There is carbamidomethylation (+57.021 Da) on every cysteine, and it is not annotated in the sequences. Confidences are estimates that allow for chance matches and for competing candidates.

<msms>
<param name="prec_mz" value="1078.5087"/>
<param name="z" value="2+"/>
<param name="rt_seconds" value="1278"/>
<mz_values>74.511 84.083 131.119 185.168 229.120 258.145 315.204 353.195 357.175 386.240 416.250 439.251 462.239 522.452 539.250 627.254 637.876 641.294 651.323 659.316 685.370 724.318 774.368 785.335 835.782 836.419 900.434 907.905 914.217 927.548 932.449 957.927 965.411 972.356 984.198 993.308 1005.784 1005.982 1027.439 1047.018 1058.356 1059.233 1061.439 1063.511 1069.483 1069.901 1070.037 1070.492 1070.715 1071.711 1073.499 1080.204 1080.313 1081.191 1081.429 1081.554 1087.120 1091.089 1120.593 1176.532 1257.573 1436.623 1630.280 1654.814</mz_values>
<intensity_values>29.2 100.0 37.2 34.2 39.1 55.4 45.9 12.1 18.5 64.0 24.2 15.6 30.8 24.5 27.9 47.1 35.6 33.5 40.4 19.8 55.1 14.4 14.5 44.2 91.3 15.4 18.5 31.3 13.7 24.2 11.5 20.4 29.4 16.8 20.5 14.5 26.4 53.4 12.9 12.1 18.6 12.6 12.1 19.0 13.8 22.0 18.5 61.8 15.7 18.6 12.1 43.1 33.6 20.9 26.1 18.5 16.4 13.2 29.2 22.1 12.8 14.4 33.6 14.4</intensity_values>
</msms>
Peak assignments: none made
Peptide matches: unidentified
Precursor neutral mass: 2155.003 Da

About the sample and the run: The proteins underwent trypsin digestion. Fragmentation technique: CID.